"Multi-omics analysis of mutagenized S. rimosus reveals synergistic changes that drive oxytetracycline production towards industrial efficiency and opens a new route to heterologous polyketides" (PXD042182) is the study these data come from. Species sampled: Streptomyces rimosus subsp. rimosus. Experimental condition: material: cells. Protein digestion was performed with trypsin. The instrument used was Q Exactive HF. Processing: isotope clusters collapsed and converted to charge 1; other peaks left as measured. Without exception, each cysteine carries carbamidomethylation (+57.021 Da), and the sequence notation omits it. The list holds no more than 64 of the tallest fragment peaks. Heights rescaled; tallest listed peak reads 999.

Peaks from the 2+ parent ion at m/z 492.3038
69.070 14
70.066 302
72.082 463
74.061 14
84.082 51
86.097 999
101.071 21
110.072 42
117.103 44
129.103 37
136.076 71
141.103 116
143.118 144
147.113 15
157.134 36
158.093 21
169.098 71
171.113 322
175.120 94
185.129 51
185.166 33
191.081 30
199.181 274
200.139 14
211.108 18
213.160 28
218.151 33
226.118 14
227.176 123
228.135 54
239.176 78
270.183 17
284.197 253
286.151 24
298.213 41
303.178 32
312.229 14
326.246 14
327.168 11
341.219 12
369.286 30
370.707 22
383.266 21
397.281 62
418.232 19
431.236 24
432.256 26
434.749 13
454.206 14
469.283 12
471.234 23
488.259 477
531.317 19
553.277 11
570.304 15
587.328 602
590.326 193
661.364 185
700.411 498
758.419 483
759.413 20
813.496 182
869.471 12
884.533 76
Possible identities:
  VAILVGQGAR, 0.99
Molecular formula: C43H78N14O12; Calculated monoisotopic mass: 982.5924 Da; Precursor error: +0.7 ppm; Matched intensity: 71%; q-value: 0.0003; Protein match: Thiamine pyrophosphate-containing protein YdaP (ydaP, A0ABY3YWH3); Species: Streptomyces rimosus; Observed mass: 982.593 Da; Order taken from the database: G8-A9
Peaks accounted for:
- 175.120: y1 +R
- 303.178: y3 +GA
- 431.236: y4 +Q
- 488.259: y5 +G
- 587.328: y6 +V
- 700.411: y7 +L
- 813.496: y8 +I
- 884.533: y9 +A
- 171.113: b2 +VA
- 284.197: b3 +I
- 397.281: b4 +L
- 158.093: y1-NH3
- 286.151: y3-NH3
- 471.234: y5-NH3
- 570.304: y6-NH3
- 143.118: a2
- 369.286: a4
- 157.134: internal AI-CO
- 185.129: internal AI
- 185.166: internal LV-CO
- 199.181: internal IL-CO
- 213.160: internal LV
- 227.176: internal IL
- 270.183: internal LVG
- 298.213: internal AIL
- 326.246: internal ILV
- 383.266: internal ILVG
- 72.082: imm V
- 86.097: imm L/I
- 101.071: imm Q